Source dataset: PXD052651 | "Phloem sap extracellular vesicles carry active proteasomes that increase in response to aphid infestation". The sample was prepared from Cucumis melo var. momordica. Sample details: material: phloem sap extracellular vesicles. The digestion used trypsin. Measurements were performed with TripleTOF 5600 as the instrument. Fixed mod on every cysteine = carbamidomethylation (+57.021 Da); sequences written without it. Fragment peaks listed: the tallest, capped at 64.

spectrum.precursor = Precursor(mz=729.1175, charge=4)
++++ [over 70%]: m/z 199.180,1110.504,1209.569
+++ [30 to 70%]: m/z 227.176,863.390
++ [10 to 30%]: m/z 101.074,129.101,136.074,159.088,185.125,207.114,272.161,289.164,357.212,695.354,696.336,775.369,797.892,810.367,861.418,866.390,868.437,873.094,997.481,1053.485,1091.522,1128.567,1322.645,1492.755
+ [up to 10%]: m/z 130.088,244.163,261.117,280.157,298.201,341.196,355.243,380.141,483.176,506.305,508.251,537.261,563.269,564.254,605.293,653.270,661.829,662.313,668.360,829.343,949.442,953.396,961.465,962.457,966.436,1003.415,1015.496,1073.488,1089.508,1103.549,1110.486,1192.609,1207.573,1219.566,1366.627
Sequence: LLAYNNKDM(ox)LQTGLIVGGWDKYDGGR (prob. 0.90)
Modified residues: oxidation on M9; Elemental formula: C129H201N35O40S; Mass error: -2.8 ppm; Share of listed intensity explained: 50%; Bond coverage: 10 of 25; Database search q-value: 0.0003; Species: Cucumis melo; Observed mass: 2912.441 Da; Stretches of unproven order: A3-L10, Q11-T12, G13-L14, G18-W19, K21-D23, G24-R26
Explained peaks:
136.074 → immonium Y
199.180 → a2
227.176 → b2
272.161 → int TGL
289.164 → y3
605.293 → y11^2+
661.829 → y12^2+
695.354 → y6
810.367 → y7
861.418 → y16^2+
1053.485 → y9
1110.504 → y10
1192.609 → b10
1209.569 → y11
1322.645 → y12
1492.755 → y14